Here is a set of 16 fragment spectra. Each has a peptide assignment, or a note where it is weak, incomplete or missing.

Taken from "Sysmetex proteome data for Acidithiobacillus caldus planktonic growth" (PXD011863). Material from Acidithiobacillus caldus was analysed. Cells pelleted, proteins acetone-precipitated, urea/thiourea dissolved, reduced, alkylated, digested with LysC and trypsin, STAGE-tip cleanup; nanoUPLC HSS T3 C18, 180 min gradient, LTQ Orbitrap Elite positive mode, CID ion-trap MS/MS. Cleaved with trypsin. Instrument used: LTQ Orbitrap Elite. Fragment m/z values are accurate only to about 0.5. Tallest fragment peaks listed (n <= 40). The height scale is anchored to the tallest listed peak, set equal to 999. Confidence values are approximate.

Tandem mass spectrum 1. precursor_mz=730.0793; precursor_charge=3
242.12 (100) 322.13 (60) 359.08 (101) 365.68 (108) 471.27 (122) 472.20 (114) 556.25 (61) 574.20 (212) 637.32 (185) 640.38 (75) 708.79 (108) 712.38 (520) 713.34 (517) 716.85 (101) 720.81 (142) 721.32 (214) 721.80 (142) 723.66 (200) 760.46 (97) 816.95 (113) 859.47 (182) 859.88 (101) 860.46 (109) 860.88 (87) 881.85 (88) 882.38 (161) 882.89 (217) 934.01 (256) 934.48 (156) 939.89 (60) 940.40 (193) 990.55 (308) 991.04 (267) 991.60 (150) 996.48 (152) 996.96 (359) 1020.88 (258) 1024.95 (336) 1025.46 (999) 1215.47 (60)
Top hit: AHIFSLSPQVKPAELVPAQR 90%
Peak annotations:
242.12 (100)(unknown) 322.13 (60)(b3) 359.08 (101)(unknown) 365.68 (108)(unknown) 471.27 (122)(y4) 472.20 (114)(unknown) 556.25 (61)(b5) 574.20 (212)(y16³⁺) 637.32 (185)(unknown) 640.38 (75)(unknown) 708.79 (108)(unknown) 712.38 (520)(unknown) 713.34 (517)(unknown) 716.85 (101)(y13²⁺) 720.81 (142)(unknown) 721.32 (214)(unknown) 721.80 (142)(unknown) 723.66 (200)(unknown) 760.46 (97)(y14²⁺) 816.95 (113)(y15²⁺) 859.47 (182)(b16²⁺) 859.88 (101)(unknown) 860.46 (109)(unknown) 860.88 (87)(unknown) 881.85 (88)(unknown) 882.38 (161)(unknown) 882.89 (217)(unknown) 934.01 (256)(y17²⁺) 934.48 (156)(unknown) 939.89 (60)(unknown) 940.40 (193)(unknown) 990.55 (308)(y18²⁺) 991.04 (267)(unknown) 991.60 (150)(unknown) 996.48 (152)(unknown) 996.96 (359)(unknown) 1020.88 (258)(unknown) 1024.95 (336)(unknown) 1025.46 (999)(unknown) 1215.47 (60)(unknown)

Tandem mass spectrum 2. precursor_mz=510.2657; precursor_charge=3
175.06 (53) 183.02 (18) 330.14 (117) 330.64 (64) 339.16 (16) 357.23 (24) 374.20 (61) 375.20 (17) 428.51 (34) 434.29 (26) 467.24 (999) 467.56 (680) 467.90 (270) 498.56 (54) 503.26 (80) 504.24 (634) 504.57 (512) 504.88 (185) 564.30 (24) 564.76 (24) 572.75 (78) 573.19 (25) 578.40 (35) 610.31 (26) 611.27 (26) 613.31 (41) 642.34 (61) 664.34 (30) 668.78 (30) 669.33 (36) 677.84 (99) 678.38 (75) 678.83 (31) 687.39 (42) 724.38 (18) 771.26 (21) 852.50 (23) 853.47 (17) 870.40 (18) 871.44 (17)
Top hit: EVRENLEREAQR 99%
Peak annotations:
175.06 (53)(y1) 183.02 (18)(unknown) 330.14 (117)(y5²⁺) 330.64 (64)(unknown) 339.16 (16)(unknown) 357.23 (24)(unknown) 374.20 (61)(y3) 375.20 (17)(y3 isotope) 428.51 (34)(unknown) 434.29 (26)(unknown) 467.24 (999)(y11³⁺) 467.56 (680)(unknown) 467.90 (270)(unknown) 498.56 (54)(unknown) 503.26 (80)(y4) 504.24 (634)(p-H2O³⁺) 504.57 (512)(unknown) 504.88 (185)(unknown) 564.30 (24)(unknown) 564.76 (24)(unknown) 572.75 (78)(y9²⁺) 573.19 (25)(unknown) 578.40 (35)(b9²⁺) 610.31 (26)(b5-H2O) 611.27 (26)(unknown) 613.31 (41)(unknown) 642.34 (61)(unknown) 664.34 (30)(unknown) 668.78 (30)(unknown) 669.33 (36)(unknown) 677.84 (99)(b11²⁺) 678.38 (75)(unknown) 678.83 (31)(unknown) 687.39 (42)(unknown) 724.38 (18)(unknown) 771.26 (21)(unknown) 852.50 (23)(b7-H2O) 853.47 (17)(unknown) 870.40 (18)(b7) 871.44 (17)(unknown)

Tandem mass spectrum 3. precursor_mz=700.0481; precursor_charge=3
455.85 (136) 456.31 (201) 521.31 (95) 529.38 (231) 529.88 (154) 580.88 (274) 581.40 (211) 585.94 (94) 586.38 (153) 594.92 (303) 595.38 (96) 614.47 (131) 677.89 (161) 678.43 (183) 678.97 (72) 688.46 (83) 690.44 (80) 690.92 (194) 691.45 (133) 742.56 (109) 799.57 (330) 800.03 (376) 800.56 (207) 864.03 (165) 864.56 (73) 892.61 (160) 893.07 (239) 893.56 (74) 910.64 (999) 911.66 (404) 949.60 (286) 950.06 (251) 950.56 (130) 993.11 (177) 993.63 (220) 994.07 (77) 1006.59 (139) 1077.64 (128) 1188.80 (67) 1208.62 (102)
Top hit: ISNGEGVERVFPAQSPALVK 90%
Peak annotations:
455.85 (136)(y9²⁺) 456.31 (201)(unknown) 521.31 (95)(b10²⁺) 529.38 (231)(y10²⁺) 529.88 (154)(unknown) 580.88 (274)(unknown) 581.40 (211)(unknown) 585.94 (94)(b11-H2O²⁺) 586.38 (153)(unknown) 594.92 (303)(b11²⁺) 595.38 (96)(unknown) 614.47 (131)(y6) 677.89 (161)(unknown) 678.43 (183)(unknown) 678.97 (72)(unknown) 688.46 (83)(unknown) 690.44 (80)(unknown) 690.92 (194)(unknown) 691.45 (133)(unknown) 742.56 (109)(y7) 799.57 (330)(y15²⁺) 800.03 (376)(unknown) 800.56 (207)(unknown) 864.03 (165)(y16²⁺) 864.56 (73)(unknown) 892.61 (160)(y17²⁺ or y9-H2O) 893.07 (239)(unknown) 893.56 (74)(unknown) 910.64 (999)(y9) 911.66 (404)(y9 isotope) 949.60 (286)(y18²⁺) 950.06 (251)(unknown) 950.56 (130)(unknown) 993.11 (177)(y19²⁺) 993.63 (220)(unknown) 994.07 (77)(unknown) 1006.59 (139)(unknown) 1077.64 (128)(unknown) 1188.80 (67)(b11) 1208.62 (102)(unknown)

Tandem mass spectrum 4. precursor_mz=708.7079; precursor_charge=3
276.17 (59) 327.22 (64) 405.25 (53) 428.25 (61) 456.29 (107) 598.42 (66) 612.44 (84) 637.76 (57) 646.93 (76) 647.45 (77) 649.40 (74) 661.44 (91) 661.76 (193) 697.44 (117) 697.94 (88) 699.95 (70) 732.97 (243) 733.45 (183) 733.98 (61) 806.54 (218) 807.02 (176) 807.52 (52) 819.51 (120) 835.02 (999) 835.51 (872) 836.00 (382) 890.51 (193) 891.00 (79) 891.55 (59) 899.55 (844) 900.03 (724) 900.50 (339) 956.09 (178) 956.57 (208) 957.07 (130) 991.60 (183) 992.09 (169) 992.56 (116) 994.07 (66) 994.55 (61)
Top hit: AAALEGFATATDLADYLVRR 90%
Peak annotations:
276.17 (59)(unknown) 327.22 (64)(b4) 405.25 (53)(unknown) 428.25 (61)(a5) 456.29 (107)(b5) 598.42 (66)(unknown) 612.44 (84)(unknown) 637.76 (57)(unknown) 646.93 (76)(y11²⁺) 647.45 (77)(unknown) 649.40 (74)(unknown) 661.44 (91)(unknown) 661.76 (193)(y18³⁺) 697.44 (117)(y12²⁺) 697.94 (88)(unknown) 699.95 (70)(unknown) 732.97 (243)(y13²⁺) 733.45 (183)(unknown) 733.98 (61)(unknown) 806.54 (218)(y14²⁺) 807.02 (176)(unknown) 807.52 (52)(unknown) 819.51 (120)(unknown) 835.02 (999)(y15²⁺) 835.51 (872)(unknown) 836.00 (382)(unknown) 890.51 (193)(y16-H2O²⁺) 891.00 (79)(unknown) 891.55 (59)(unknown) 899.55 (844)(y16²⁺) 900.03 (724)(unknown) 900.50 (339)(unknown) 956.09 (178)(y17²⁺) 956.57 (208)(unknown) 957.07 (130)(unknown) 991.60 (183)(y18²⁺) 992.09 (169)(unknown) 992.56 (116)(unknown) 994.07 (66)(unknown) 994.55 (61)(unknown)

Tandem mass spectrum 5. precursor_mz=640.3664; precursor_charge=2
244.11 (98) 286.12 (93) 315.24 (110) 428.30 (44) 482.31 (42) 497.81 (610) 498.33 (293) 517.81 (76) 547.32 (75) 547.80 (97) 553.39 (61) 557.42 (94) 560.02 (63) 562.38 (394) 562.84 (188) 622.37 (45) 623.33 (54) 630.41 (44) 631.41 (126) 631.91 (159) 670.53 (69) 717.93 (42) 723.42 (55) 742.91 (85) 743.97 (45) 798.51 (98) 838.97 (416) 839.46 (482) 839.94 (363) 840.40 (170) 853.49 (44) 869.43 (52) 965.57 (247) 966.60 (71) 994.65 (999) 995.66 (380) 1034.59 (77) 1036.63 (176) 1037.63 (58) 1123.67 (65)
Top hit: GVEPVQLEIAPK 99%
Peak annotations:
244.11 (98)(y2) 286.12 (93)(b3) 315.24 (110)(y3) 428.30 (44)(y4) 482.31 (42)(b5) 497.81 (610)(y9²⁺) 498.33 (293)(unknown) 517.81 (76)(unknown) 547.32 (75)(unknown) 547.80 (97)(unknown) 553.39 (61)(y10-H2O²⁺) 557.42 (94)(y5) 560.02 (63)(unknown) 562.38 (394)(y10²⁺) 562.84 (188)(unknown) 622.37 (45)(unknown) 623.33 (54)(unknown) 630.41 (44)(unknown) 631.41 (126)(p-H2O²⁺) 631.91 (159)(unknown) 670.53 (69)(y6) 717.93 (42)(unknown) 723.42 (55)(b7) 742.91 (85)(unknown) 743.97 (45)(unknown) 798.51 (98)(y7) 838.97 (416)(unknown) 839.46 (482)(unknown) 839.94 (363)(unknown) 840.40 (170)(unknown) 853.49 (44)(unknown) 869.43 (52)(unknown) 965.57 (247)(b9) 966.60 (71)(b9 isotope) 994.65 (999)(y9) 995.66 (380)(y9 isotope) 1034.59 (77)(unknown) 1036.63 (176)(b10) 1037.63 (58)(b10 isotope) 1123.67 (65)(y10)

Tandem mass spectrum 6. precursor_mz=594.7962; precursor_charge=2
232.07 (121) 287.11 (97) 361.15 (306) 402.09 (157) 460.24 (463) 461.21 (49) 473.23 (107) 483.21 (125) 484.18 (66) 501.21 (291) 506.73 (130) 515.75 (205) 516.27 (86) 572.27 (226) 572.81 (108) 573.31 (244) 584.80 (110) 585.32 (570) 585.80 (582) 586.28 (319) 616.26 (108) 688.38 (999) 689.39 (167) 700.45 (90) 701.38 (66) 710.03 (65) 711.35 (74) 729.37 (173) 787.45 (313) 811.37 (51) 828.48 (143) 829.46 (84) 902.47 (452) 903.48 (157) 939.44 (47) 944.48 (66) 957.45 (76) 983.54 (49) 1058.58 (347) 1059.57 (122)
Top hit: TGQDVDIVEGR 99%
Peak annotations:
232.07 (121)(y2) 287.11 (97)(b3) 361.15 (306)(y3) 402.09 (157)(b4) 460.24 (463)(y4) 461.21 (49)(y4 isotope) 473.23 (107)(a5) 483.21 (125)(b5-H2O) 484.18 (66)(unknown) 501.21 (291)(b5) 506.73 (130)(y9-H2O²⁺) 515.75 (205)(y9²⁺) 516.27 (86)(unknown) 572.27 (226)(unknown) 572.81 (108)(unknown) 573.31 (244)(y5) 584.80 (110)(unknown) 585.32 (570)(unknown) 585.80 (582)(p-H2O²⁺) 586.28 (319)(unknown) 616.26 (108)(b6) 688.38 (999)(y6) 689.39 (167)(y6 isotope) 700.45 (90)(unknown) 701.38 (66)(unknown) 710.03 (65)(unknown) 711.35 (74)(b7-H2O) 729.37 (173)(b7) 787.45 (313)(y7) 811.37 (51)(b8-NH3) 828.48 (143)(b8) 829.46 (84)(b8 isotope) 902.47 (452)(y8) 903.48 (157)(y8 isotope) 939.44 (47)(b9-H2O) 944.48 (66)(unknown) 957.45 (76)(b9) 983.54 (49)(unknown) 1058.58 (347)(unknown) 1059.57 (122)(unknown)

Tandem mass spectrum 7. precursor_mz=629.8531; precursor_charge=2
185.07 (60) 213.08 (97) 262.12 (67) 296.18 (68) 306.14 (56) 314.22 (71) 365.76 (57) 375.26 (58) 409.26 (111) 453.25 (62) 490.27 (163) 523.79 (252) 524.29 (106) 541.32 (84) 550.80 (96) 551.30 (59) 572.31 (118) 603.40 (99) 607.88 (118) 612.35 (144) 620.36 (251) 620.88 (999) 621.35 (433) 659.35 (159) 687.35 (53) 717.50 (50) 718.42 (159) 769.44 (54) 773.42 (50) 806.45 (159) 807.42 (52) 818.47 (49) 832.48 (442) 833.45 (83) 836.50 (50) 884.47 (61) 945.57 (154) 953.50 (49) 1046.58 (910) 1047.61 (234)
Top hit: IVTINDIDISR 99%
Peak annotations:
185.07 (60)(a2) 213.08 (97)(b2) 262.12 (67)(y2) 296.18 (68)(b3-H2O) 306.14 (56)(unknown) 314.22 (71)(b3) 365.76 (57)(unknown) 375.26 (58)(y3) 409.26 (111)(b4-H2O) 453.25 (62)(unknown) 490.27 (163)(y4) 523.79 (252)(y9²⁺) 524.29 (106)(b5-NH3) 541.32 (84)(b5) 550.80 (96)(unknown) 551.30 (59)(unknown) 572.31 (118)(unknown) 603.40 (99)(y5) 607.88 (118)(unknown) 612.35 (144)(unknown) 620.36 (251)(unknown) 620.88 (999)(p-H2O²⁺) 621.35 (433)(unknown) 659.35 (159)(unknown) 687.35 (53)(unknown) 717.50 (50)(unknown) 718.42 (159)(y6) 769.44 (54)(b7) 773.42 (50)(unknown) 806.45 (159)(unknown) 807.42 (52)(unknown) 818.47 (49)(unknown) 832.48 (442)(y7) 833.45 (83)(y7 isotope) 836.50 (50)(unknown) 884.47 (61)(b8) 945.57 (154)(y8) 953.50 (49)(unknown) 1046.58 (910)(y9) 1047.61 (234)(y9 isotope)

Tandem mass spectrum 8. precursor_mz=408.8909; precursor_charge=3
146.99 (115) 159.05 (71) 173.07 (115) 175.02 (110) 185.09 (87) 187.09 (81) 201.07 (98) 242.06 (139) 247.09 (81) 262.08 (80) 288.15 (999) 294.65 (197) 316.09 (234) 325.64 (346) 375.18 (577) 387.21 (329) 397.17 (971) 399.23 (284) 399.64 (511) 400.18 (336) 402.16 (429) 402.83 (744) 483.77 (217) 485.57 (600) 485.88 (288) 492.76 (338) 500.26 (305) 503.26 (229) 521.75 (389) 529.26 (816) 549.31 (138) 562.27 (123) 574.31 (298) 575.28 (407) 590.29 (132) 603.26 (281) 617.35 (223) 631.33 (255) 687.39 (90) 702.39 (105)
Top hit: ALHQAESIIDK 99%
Peak annotations:
146.99 (115)(y1) 159.05 (71)(unknown) 173.07 (115)(unknown) 175.02 (110)(unknown) 185.09 (87)(b2) 187.09 (81)(unknown) 201.07 (98)(unknown) 242.06 (139)(unknown) 247.09 (81)(unknown) 262.08 (80)(y2) 288.15 (999)(y5²⁺) 294.65 (197)(unknown) 316.09 (234)(unknown) 325.64 (346)(b6²⁺) 375.18 (577)(y3) 387.21 (329)(unknown) 397.17 (971)(unknown) 399.23 (284)(unknown) 399.64 (511)(unknown) 400.18 (336)(unknown) 402.16 (429)(unknown) 402.83 (744)(p-H2O³⁺) 483.77 (217)(unknown) 485.57 (600)(unknown) 485.88 (288)(unknown) 492.76 (338)(unknown) 500.26 (305)(unknown) 503.26 (229)(b5-H2O) 521.75 (389)(unknown) 529.26 (816)(unknown) 549.31 (138)(unknown) 562.27 (123)(unknown) 574.31 (298)(unknown) 575.28 (407)(y5) 590.29 (132)(unknown) 603.26 (281)(unknown) 617.35 (223)(unknown) 631.33 (255)(unknown) 687.39 (90)(unknown) 702.39 (105)(unknown)

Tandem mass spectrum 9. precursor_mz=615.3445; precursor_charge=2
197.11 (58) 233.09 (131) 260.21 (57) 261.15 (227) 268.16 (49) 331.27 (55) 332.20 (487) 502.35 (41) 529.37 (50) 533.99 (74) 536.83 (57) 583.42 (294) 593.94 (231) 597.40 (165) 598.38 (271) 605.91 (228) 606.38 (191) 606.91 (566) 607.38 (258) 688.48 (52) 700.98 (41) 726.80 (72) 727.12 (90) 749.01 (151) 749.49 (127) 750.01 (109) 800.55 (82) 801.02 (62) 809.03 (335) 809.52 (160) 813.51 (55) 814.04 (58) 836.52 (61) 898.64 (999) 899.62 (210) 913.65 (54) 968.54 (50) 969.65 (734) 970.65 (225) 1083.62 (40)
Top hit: M[Oxidation]IAPILEEVAK 99%
Peak annotations:
197.11 (58)(unknown) 233.09 (131)(a2) 260.21 (57)(unknown) 261.15 (227)(b2) 268.16 (49)(unknown) 331.27 (55)(unknown) 332.20 (487)(b3) 502.35 (41)(unknown) 529.37 (50)(unknown) 533.99 (74)(unknown) 536.83 (57)(unknown) 583.42 (294)(unknown) 593.94 (231)(unknown) 597.40 (165)(unknown) 598.38 (271)(unknown) 605.91 (228)(unknown) 606.38 (191)(p-H2O²⁺) 606.91 (566)(unknown) 607.38 (258)(unknown) 688.48 (52)(y6) 700.98 (41)(unknown) 726.80 (72)(unknown) 727.12 (90)(unknown) 749.01 (151)(unknown) 749.49 (127)(unknown) 750.01 (109)(unknown) 800.55 (82)(unknown) 801.02 (62)(unknown) 809.03 (335)(unknown) 809.52 (160)(unknown) 813.51 (55)(unknown) 814.04 (58)(unknown) 836.52 (61)(unknown) 898.64 (999)(y8) 899.62 (210)(y8 isotope) 913.65 (54)(b8) 968.54 (50)(unknown) 969.65 (734)(y9) 970.65 (225)(y9 isotope) 1083.62 (40)(b10)

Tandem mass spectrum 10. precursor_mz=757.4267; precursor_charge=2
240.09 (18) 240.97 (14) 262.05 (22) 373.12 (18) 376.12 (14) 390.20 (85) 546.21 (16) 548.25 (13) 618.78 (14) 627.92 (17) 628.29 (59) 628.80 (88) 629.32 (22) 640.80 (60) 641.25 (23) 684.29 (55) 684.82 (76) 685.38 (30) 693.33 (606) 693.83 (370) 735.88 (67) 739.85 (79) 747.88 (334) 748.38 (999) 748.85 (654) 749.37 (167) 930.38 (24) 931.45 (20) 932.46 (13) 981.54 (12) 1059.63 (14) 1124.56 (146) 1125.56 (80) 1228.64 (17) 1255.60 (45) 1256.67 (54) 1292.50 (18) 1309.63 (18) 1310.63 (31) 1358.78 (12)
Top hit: not identified

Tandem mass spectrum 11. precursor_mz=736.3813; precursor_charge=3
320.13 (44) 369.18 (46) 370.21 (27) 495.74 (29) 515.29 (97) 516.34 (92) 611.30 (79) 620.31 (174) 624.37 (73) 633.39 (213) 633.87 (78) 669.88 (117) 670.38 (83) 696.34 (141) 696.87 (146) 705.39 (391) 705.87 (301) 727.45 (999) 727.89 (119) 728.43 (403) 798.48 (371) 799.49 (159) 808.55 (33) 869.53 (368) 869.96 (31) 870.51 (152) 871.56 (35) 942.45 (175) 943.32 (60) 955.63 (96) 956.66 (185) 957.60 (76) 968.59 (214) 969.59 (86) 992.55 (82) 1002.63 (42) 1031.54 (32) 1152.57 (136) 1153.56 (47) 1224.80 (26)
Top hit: IRDEADNGAPTVVAAPDSPLAK 90%
Peak annotations:
320.13 (44)(unknown) 369.18 (46)(unknown) 370.21 (27)(unknown) 495.74 (29)(unknown) 515.29 (97)(y5) 516.34 (92)(unknown) 611.30 (79)(b12-H2O²⁺) 620.31 (174)(b12²⁺) 624.37 (73)(y13-H2O²⁺) 633.39 (213)(y13²⁺) 633.87 (78)(unknown) 669.88 (117)(b13²⁺) 670.38 (83)(unknown) 696.34 (141)(b14-H2O²⁺) 696.87 (146)(unknown) 705.39 (391)(b14²⁺) 705.87 (301)(unknown) 727.45 (999)(y7) 727.89 (119)(unknown) 728.43 (403)(unknown) 798.48 (371)(y8) 799.49 (159)(y8 isotope) 808.55 (33)(unknown) 869.53 (368)(y9) 869.96 (31)(unknown) 870.51 (152)(unknown) 871.56 (35)(unknown) 942.45 (175)(b9) 943.32 (60)(b9 isotope) 955.63 (96)(unknown) 956.66 (185)(unknown) 957.60 (76)(unknown) 968.59 (214)(y10) 969.59 (86)(unknown) 992.55 (82)(unknown) 1002.63 (42)(unknown) 1031.54 (32)(unknown) 1152.57 (136)(unknown) 1153.56 (47)(unknown) 1224.80 (26)(unknown)

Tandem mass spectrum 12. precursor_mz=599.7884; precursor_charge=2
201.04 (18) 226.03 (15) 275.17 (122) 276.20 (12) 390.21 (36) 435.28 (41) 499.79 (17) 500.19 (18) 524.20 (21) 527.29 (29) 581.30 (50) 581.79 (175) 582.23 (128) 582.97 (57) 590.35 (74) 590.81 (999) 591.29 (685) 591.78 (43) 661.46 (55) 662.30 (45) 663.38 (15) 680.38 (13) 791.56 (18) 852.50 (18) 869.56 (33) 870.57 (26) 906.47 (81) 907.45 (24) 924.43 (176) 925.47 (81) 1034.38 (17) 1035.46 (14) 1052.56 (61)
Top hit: EAEAHAAEDKK 99%
Peak annotations:
201.04 (18)(unknown) 226.03 (15)(unknown) 275.17 (122)(y2) 276.20 (12)(unknown) 390.21 (36)(y3) 435.28 (41)(y8²⁺) 499.79 (17)(unknown) 500.19 (18)(unknown) 524.20 (21)(unknown) 527.29 (29)(unknown) 581.30 (50)(a6) 581.79 (175)(unknown) 582.23 (128)(unknown) 582.97 (57)(unknown) 590.35 (74)(y5) 590.81 (999)(p-H2O²⁺) 591.29 (685)(unknown) 591.78 (43)(unknown) 661.46 (55)(y6) 662.30 (45)(unknown) 663.38 (15)(unknown) 680.38 (13)(b7) 791.56 (18)(unknown) 852.50 (18)(unknown) 869.56 (33)(y8) 870.57 (26)(unknown) 906.47 (81)(b9-H2O) 907.45 (24)(b9-H2O isotope) 924.43 (176)(b9) 925.47 (81)(b9 isotope) 1034.38 (17)(unknown) 1035.46 (14)(unknown) 1052.56 (61)(unknown)

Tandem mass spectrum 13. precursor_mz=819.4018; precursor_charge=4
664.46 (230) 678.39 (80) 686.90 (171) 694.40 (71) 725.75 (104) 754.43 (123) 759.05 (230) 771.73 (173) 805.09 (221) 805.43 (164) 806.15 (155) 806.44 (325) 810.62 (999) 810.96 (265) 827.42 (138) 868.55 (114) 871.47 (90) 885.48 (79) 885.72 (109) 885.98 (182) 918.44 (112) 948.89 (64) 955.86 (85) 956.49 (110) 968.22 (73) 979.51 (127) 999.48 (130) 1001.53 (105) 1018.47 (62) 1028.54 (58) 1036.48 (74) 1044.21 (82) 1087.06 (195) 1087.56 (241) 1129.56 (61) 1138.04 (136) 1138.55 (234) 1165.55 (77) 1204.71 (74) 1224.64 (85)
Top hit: GVFAYNDKPLVSIDFNHSPASSTYESSLTK 60%; alternatively another sequence or form 40%
Peak annotations:
664.46 (230)(y6) 678.39 (80)(unknown) 686.90 (171)(unknown) 694.40 (71)(unknown) 725.75 (104)(unknown) 754.43 (123)(unknown) 759.05 (230)(unknown) 771.73 (173)(unknown) 805.09 (221)(y15²⁺) 805.43 (164)(unknown) 806.15 (155)(unknown) 806.44 (325)(unknown) 810.62 (999)(unknown) 810.96 (265)(unknown) 827.42 (138)(y7) 868.55 (114)(unknown) 871.47 (90)(unknown) 885.48 (79)(unknown) 885.72 (109)(unknown) 885.98 (182)(unknown) 918.44 (112)(unknown) 948.89 (64)(unknown) 955.86 (85)(unknown) 956.49 (110)(unknown) 968.22 (73)(unknown) 979.51 (127)(unknown) 999.48 (130)(unknown) 1001.53 (105)(unknown) 1018.47 (62)(unknown) 1028.54 (58)(unknown) 1036.48 (74)(unknown) 1044.21 (82)(unknown) 1087.06 (195)(b20²⁺) 1087.56 (241)(unknown) 1129.56 (61)(unknown) 1138.04 (136)(unknown) 1138.55 (234)(unknown) 1165.55 (77)(unknown) 1204.71 (74)(b11) 1224.64 (85)(b23²⁺)

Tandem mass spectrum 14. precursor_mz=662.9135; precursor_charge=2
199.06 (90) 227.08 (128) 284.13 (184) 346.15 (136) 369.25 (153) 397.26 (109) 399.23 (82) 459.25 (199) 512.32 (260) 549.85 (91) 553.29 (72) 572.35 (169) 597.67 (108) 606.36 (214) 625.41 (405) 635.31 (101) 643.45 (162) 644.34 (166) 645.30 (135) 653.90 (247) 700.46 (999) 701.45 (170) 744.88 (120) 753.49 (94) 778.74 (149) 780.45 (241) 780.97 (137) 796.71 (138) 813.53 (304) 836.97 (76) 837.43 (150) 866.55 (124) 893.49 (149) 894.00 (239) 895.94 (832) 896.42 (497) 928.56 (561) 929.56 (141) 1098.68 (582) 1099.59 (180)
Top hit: LLGLDLGALIAGAK 99%
Peak annotations:
199.06 (90)(unknown) 227.08 (128)(b2) 284.13 (184)(b3) 346.15 (136)(y4) 369.25 (153)(a4) 397.26 (109)(b4) 399.23 (82)(unknown) 459.25 (199)(y5) 512.32 (260)(b5) 549.85 (91)(y12²⁺) 553.29 (72)(unknown) 572.35 (169)(y6) 597.67 (108)(unknown) 606.36 (214)(y13²⁺) 625.41 (405)(b6) 635.31 (101)(unknown) 643.45 (162)(y7) 644.34 (166)(unknown) 645.30 (135)(unknown) 653.90 (247)(p-H2O²⁺) 700.46 (999)(y8) 701.45 (170)(y8 isotope) 744.88 (120)(unknown) 753.49 (94)(b8) 778.74 (149)(unknown) 780.45 (241)(unknown) 780.97 (137)(unknown) 796.71 (138)(unknown) 813.53 (304)(y9) 836.97 (76)(unknown) 837.43 (150)(unknown) 866.55 (124)(b9) 893.49 (149)(unknown) 894.00 (239)(unknown) 895.94 (832)(unknown) 896.42 (497)(unknown) 928.56 (561)(y10) 929.56 (141)(y10 isotope) 1098.68 (582)(y12) 1099.59 (180)(y12 isotope)

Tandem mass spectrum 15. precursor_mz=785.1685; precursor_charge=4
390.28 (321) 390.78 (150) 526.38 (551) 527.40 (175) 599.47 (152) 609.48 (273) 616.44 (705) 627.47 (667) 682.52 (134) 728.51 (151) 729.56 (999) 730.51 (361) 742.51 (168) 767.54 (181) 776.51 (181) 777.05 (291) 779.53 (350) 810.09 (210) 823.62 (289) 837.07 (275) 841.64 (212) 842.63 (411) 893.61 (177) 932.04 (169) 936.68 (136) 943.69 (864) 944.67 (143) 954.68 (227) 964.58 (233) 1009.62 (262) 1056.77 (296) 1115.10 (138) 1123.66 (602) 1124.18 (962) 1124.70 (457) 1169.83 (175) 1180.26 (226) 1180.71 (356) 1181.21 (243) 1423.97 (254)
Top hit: FGVEPTQIADYLALVGDKVDNIPGVPGAGPK 60%; alternatively another sequence or form 40%
Peak annotations:
390.28 (321)(y9²⁺) 390.78 (150)(unknown) 526.38 (551)(y6) 527.40 (175)(y6 isotope) 599.47 (152)(unknown) 609.48 (273)(unknown) 616.44 (705)(unknown) 627.47 (667)(unknown) 682.52 (134)(y8) 728.51 (151)(unknown) 729.56 (999)(unknown) 730.51 (361)(unknown) 742.51 (168)(b7-NH3) 767.54 (181)(unknown) 776.51 (181)(unknown) 777.05 (291)(unknown) 779.53 (350)(y9) 810.09 (210)(unknown) 823.62 (289)(unknown) 837.07 (275)(unknown) 841.64 (212)(unknown) 842.63 (411)(unknown) 893.61 (177)(y19-H2O²⁺) 932.04 (169)(unknown) 936.68 (136)(unknown) 943.69 (864)(b9) 944.67 (143)(b9 isotope) 954.68 (227)(unknown) 964.58 (233)(unknown) 1009.62 (262)(unknown) 1056.77 (296)(unknown) 1115.10 (138)(unknown) 1123.66 (602)(b21²⁺) 1124.18 (962)(unknown) 1124.70 (457)(unknown) 1169.83 (175)(unknown) 1180.26 (226)(b22²⁺) 1180.71 (356)(unknown) 1181.21 (243)(y24-H2O²⁺) 1423.97 (254)(unknown)

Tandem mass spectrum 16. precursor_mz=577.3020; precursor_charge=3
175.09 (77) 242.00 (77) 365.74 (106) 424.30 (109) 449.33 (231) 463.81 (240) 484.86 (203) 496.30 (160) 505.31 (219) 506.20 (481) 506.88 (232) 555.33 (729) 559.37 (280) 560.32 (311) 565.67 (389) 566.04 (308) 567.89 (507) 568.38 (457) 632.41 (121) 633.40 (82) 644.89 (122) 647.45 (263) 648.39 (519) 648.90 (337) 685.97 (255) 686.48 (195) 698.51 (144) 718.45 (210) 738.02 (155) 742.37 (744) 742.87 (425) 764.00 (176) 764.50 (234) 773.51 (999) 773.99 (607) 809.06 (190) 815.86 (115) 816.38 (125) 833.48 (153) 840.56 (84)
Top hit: KAILQQNTDFFYNK 60%; alternatively another sequence or form 40%
Peak annotations:
175.09 (77)(unknown) 242.00 (77)(unknown) 365.74 (106)(unknown) 424.30 (109)(y3) 449.33 (231)(b8²⁺) 463.81 (240)(unknown) 484.86 (203)(unknown) 496.30 (160)(unknown) 505.31 (219)(unknown) 506.20 (481)(unknown) 506.88 (232)(b9²⁺) 555.33 (729)(unknown) 559.37 (280)(unknown) 560.32 (311)(unknown) 565.67 (389)(unknown) 566.04 (308)(unknown) 567.89 (507)(unknown) 568.38 (457)(unknown) 632.41 (121)(unknown) 633.40 (82)(unknown) 644.89 (122)(unknown) 647.45 (263)(unknown) 648.39 (519)(unknown) 648.90 (337)(unknown) 685.97 (255)(unknown) 686.48 (195)(unknown) 698.51 (144)(unknown) 718.45 (210)(y5) 738.02 (155)(unknown) 742.37 (744)(unknown) 742.87 (425)(unknown) 764.00 (176)(unknown) 764.50 (234)(unknown) 773.51 (999)(unknown) 773.99 (607)(unknown) 809.06 (190)(unknown) 815.86 (115)(unknown) 816.38 (125)(y6-NH3) 833.48 (153)(y6) 840.56 (84)(unknown)